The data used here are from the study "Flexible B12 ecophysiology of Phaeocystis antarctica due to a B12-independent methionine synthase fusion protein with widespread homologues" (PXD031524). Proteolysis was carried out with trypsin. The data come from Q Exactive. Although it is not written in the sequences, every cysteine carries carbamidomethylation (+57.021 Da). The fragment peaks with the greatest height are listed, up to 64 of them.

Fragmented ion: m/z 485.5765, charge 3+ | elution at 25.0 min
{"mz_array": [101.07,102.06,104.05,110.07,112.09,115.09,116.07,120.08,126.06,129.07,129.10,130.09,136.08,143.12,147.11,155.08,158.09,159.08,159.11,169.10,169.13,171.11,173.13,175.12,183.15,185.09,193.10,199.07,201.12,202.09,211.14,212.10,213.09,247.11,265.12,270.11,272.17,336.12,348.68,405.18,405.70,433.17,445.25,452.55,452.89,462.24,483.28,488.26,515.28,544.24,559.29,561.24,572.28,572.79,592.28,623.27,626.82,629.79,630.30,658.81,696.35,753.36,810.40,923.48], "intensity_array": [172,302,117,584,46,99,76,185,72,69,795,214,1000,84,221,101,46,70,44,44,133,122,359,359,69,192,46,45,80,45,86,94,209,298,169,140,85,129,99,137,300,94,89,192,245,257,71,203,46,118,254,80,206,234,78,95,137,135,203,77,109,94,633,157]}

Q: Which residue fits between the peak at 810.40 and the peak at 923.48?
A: Measured gap 113.08 versus residue mass 113.08: a match to leucine or isoleucine (L/I).

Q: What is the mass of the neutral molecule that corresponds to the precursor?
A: 1453.708 Da = 3 × (m/z − 1.00728).

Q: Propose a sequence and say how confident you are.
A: VPDGYIGGHANQAR
Confidence: high, 99%

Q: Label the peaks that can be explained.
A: 101.07: immonium Q | 110.07: immonium H | 112.09: immonium R-NH3 | 136.08: immonium Y | 143.12: internal IG-CO | 158.09: y(1)-NH3 | 169.13: a(2) | 171.11: internal IG | 175.12: y(1) | 185.09: internal PD-CO | 213.09: internal PD | 270.11: internal PDG | 336.12: internal DGY | 348.68: y(6)^2+ | 405.70: y(8)^2+ | 433.17: internal PDGY | 452.55: y(13)^3+ | 452.89: y(13)^3+ isotope | 462.24: y(9)^2+ | 488.26: y(4) | 559.29: y(5) | 572.28: y(11)^2+ | 572.79: y(11)^2+ isotope | 629.79: y(12)^2+ | 630.30: y(12)^2+ isotope | 696.35: y(6) | 810.40: y(8) | 923.48: y(9)